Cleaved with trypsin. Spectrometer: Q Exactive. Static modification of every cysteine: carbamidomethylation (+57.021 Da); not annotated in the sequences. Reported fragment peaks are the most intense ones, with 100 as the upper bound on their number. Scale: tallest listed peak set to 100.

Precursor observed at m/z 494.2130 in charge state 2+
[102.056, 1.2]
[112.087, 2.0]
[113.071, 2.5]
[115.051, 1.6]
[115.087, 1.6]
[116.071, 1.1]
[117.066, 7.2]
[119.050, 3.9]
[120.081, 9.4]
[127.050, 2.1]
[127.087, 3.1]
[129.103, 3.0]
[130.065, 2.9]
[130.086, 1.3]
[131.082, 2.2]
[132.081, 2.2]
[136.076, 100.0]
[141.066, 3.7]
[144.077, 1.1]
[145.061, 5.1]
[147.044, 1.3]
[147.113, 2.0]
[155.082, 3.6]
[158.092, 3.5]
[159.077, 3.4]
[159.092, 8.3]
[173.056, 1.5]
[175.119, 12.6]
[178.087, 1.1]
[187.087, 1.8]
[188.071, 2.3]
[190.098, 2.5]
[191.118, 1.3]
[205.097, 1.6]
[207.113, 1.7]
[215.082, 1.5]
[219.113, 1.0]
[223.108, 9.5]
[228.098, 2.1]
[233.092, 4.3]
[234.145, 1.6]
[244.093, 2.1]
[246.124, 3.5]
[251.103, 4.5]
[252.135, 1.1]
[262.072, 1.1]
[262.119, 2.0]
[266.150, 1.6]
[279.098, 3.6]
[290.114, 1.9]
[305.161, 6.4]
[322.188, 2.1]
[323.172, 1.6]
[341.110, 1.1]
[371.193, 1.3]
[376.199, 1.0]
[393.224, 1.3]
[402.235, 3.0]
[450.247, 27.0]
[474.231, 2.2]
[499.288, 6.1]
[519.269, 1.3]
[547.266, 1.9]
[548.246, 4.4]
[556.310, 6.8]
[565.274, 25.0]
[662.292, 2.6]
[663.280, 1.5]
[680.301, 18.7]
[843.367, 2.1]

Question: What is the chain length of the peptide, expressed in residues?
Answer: Residues: 9.

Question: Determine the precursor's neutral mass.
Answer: The expression (m/z − 1.00728) × 2 evaluates to 986.411 Da.

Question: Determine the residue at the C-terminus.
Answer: Arginine, symbol R.

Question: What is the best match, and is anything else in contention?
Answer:
* GSYDN(deam)GAFR (0.99)

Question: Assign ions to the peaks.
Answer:
  112.09 Imm-R-NH3
  117.07 a2
  120.08 Imm-F
  127.05 b2-H2O
  136.08 Imm-Y
  145.06 b2
  158.09 y1-NH3
  173.06 internal N(deam)G
  175.12 y1
  191.12 internal AF-CO
  219.11 internal AF
  223.11 internal SY-CO
  233.09 internal SY-H2O
  244.09 internal N(deam)GA
  251.10 internal SY
  279.10 internal YD
  290.11 b3-H2O
  305.16 y2-NH3
  322.19 y2
  376.20 y3-NH3
  393.22 y3
  450.25 y4
  548.25 y5-NH3
  565.27 y5
  662.29 y6-H2O
  663.28 y6-NH3
  680.30 y6
  843.37 y7

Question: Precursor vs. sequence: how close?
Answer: The theoretical value, m/z 494.2120, yields a relative error of +2.1 ppm.

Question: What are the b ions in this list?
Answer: b2.